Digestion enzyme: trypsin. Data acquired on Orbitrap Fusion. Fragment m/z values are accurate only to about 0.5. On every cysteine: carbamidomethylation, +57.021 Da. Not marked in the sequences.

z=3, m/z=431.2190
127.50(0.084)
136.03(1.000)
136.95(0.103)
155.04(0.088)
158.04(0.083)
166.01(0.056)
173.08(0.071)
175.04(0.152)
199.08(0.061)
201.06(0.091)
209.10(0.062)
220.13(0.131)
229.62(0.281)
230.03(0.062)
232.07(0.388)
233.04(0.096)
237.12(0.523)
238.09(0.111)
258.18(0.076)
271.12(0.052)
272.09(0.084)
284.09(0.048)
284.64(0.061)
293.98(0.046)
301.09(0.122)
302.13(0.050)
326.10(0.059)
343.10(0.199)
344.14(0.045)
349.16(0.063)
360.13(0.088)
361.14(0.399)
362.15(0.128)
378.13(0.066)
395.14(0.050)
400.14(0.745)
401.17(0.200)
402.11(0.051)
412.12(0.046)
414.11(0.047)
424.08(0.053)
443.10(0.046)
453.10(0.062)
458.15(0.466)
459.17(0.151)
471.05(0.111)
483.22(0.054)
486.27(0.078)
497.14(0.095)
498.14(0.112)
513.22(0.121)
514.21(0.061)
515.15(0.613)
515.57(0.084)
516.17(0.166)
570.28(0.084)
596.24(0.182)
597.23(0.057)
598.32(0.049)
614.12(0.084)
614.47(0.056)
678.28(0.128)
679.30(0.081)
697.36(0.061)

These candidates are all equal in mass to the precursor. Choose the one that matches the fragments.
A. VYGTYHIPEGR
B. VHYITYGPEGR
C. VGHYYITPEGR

Answer: B
Matched fragment ions of the b and y series: 8 for A, 14 for B and 7 for C.

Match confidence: 99%
Ions assigned: 136.03: imm. Y; 158.04: y1-17; 175.04: y1; 209.10: a2; 229.62: y4^2; 232.07: y2; 237.12: b2; 258.18: y5^2; 343.10: y3-18; 361.14: y3; 362.15: y3 isotope; 400.14: b3; 401.17: b3 isotope; 458.15: y4; 459.17: y4 isotope; 498.14: y5-17; 513.22: b4; 515.15: y5; 596.24: b5-18; 597.23: b5-18 isotope; 678.28: y6